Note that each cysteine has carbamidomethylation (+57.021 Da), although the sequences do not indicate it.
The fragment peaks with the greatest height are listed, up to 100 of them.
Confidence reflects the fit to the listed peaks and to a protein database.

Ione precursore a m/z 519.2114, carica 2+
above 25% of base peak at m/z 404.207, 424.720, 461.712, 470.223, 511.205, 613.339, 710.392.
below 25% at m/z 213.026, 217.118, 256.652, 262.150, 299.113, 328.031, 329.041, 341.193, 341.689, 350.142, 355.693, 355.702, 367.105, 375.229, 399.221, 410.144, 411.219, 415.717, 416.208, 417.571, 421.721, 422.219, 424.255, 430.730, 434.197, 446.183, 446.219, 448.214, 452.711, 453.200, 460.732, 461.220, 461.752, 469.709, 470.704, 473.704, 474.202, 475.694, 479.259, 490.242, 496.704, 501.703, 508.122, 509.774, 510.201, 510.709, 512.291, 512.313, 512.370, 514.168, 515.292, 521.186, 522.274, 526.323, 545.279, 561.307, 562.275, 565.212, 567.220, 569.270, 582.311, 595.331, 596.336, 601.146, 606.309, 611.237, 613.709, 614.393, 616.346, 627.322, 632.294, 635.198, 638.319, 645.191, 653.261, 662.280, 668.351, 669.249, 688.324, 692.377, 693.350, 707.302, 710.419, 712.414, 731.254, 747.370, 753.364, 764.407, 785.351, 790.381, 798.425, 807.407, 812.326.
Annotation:
- 262.150: y2
- 375.229: y3
- 512.291: y4
- 256.652: y4 2+
- 613.339: y5
- 710.392: y6
- 355.702: y6 2+
- 328.031: b2
- 595.331: y5-H2O
- 692.377: y6-H2O
- 508.122: b4-H2O
- 565.212: b5-H3PO4
- 645.191: b5-H2O
- 470.223: precursor-H3PO4 2+
- 510.201: precursor-H2O 2+
- 510.709: precursor-NH3 2+
Best match: CS(ph)PTHISR [confident, 98%]
Mods: phosphorylation on S2; Chemical formula: C38H65N14O16PS; Calculated monoisotopic mass: 1036.4161 Da; Backbone bonds with an ion: 5 of 7; Source protein: Phospholipid-transporting ATPase IF (ATP11B, Q9Y2G3); Location: 1144-1151; Measured neutral mass: 1036.408 Da

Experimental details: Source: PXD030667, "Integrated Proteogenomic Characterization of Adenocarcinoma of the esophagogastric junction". Source organism: Homo sapiens. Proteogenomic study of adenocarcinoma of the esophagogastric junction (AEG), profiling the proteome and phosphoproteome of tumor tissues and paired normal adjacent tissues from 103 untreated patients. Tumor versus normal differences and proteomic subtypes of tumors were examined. enzyme=trypsin. Measured on autoflex.